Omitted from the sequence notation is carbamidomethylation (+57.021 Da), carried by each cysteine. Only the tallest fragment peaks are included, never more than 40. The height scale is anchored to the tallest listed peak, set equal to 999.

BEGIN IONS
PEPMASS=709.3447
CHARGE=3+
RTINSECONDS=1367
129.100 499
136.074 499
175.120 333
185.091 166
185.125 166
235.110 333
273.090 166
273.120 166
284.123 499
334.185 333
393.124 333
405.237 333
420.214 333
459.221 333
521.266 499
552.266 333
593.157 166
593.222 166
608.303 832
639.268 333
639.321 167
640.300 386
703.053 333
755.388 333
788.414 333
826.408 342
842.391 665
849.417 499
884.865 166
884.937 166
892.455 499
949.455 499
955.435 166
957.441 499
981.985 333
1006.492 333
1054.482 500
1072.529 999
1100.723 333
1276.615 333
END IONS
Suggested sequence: YGLVPHELYPDAYSATSSR [very likely, 90%]
Modifications: none | Elemental formula: C96H140N24O31 | Calculated mass: 2125.0116 Da | Intensity explained: 41% | Bonds covered: 8 of 18 | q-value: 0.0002 | Order not fixed by the main ion series: G2-H6, E7-Y9, A12-Y13, A15-S18
Marked peaks: b9 (1072.53) | y6 (608.30) | y8 (842.39) | y10 (1054.48) | immonium Y (136.07) | internal-PDA (284.12) | y5 (521.27) | y9 (957.44) | y1 (175.12) | b6++ (334.19) | y18++ (981.99)

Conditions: Conditions of this sample: organism: Schwanniomyces etchellsii; strain: CECT 11406; material: yeast cells. Cleavage enzyme: trypsin. MS instrument: TripleTOF 6600+.